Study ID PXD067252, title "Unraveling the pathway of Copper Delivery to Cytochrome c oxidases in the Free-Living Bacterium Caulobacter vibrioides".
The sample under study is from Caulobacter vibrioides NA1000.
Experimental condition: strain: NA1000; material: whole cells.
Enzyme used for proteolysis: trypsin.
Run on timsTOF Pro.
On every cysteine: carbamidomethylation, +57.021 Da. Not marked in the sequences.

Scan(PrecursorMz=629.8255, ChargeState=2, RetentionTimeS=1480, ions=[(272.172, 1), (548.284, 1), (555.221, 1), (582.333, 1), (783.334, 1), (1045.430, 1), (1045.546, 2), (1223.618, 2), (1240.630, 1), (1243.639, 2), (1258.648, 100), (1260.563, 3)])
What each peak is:
y2	272.172
y5	582.333
parent	1258.648
Suggested sequence: CRGFGVNPVPR - 60%